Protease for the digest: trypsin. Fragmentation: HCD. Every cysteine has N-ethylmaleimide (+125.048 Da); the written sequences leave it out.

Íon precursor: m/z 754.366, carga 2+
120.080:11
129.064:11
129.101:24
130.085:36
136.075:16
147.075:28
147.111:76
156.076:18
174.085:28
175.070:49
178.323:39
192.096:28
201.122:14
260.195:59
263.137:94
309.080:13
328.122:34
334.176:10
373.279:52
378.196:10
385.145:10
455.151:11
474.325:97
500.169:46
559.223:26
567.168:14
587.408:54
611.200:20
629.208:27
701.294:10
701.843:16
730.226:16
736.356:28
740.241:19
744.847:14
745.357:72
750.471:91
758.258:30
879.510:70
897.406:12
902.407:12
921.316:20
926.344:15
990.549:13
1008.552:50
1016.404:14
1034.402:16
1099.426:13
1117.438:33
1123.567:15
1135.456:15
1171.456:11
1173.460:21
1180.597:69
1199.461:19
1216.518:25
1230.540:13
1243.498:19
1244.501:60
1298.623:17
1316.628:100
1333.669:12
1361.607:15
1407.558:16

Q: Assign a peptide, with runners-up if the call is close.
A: SSH[Oxidation]GDEEYLTLIK [90%]

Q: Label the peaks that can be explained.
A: 129.101 (y1-18); 130.085 (y1-17); 136.075 (imm(Y)); 147.075 (a2); 147.111 (y1); 175.070 (b2); 260.195 (y2); 328.122 (b3); 373.279 (y3); 385.145 (b4); 455.151 (int H[Oxidation]GDE); 474.325 (y4); 500.169 (b5); 559.223 (b10-18^2); 587.408 (y5); 611.200 (b6-18); 629.208 (b6); 701.843 (y12-18^2); 740.241 (b7-18); 745.357 (precursor-18^2); 750.471 (y6); 758.258 (b7); 879.510 (y7); 921.316 (b8); 990.549 (y8-18); 1008.552 (y8); 1034.402 (b9); 1117.438 (b10-18); 1123.567 (y9); 1135.456 (b10); 1180.597 (y10); 1316.628 (y11-17); 1333.669 (y11); 1361.607 (b12)

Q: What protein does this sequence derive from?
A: Eukaryotic translation initiation factor 3 subunit I (FGENESH: predicted gene_14.185, A0A0K3CMA7, Rhodotorula toruloides), residues 225 to 237; the same sequence is also encoded elsewhere (other genes: 1).

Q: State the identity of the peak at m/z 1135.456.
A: At m/z 1135.456: b10, corresponding to the first 10 residues (SSHGDEEYLT), charge 1+.

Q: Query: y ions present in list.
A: y1, y2, y3, y4, y5, y6, y7, y8, y9, y10 and y11.